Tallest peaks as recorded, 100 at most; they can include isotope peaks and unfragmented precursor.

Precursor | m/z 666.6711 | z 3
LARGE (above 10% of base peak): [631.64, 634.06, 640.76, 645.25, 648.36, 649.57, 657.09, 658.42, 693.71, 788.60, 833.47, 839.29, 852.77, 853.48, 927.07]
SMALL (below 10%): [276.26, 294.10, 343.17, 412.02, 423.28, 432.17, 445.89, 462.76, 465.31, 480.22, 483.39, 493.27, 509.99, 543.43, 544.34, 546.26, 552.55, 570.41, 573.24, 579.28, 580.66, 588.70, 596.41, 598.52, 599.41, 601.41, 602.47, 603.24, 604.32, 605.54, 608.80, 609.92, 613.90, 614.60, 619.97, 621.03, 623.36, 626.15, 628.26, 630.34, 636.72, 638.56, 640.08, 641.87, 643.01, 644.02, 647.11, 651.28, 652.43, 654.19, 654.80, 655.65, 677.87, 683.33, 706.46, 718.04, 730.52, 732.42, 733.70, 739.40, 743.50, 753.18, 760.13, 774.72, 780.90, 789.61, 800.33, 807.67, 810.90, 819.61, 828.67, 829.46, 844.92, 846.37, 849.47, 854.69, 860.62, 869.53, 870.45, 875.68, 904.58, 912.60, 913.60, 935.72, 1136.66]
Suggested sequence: SVRHPERPGASAAC[Carbamidomethyl]VEFK (very strong)
PTMs: carbamidomethylation on C14
Elemental formula: C85H136N28O26S
Calculated monoisotopic mass: 1996.9901 Da
Bond coverage: 6 of 17
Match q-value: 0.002
From protein: Cartilage intermediate layer protein 2 (Cilp2, D3Z7H8)
Protein positions: 983-1000
Protein's organism: Mus musculus
Precursor neutral mass: 1996.991 Da
Labelled peaks: 852.77 -> b16++; 788.60 -> b15++; 623.36 -> b12++; 819.61 -> y15-H2O++; 294.10 -> y2; 343.17 -> b3; 1136.66 -> y11; 423.28 -> y3; 706.46 -> b6

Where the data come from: The specimen is from Mus musculus. The sample: strain: C57BL/6J; material: soleus muscle; treatment: hypergravity. Digestion was done with trypsin. Acquisition instrument: LTQ Orbitrap Elite. Fragment masses are of low resolution, good to about 0.5 m/z.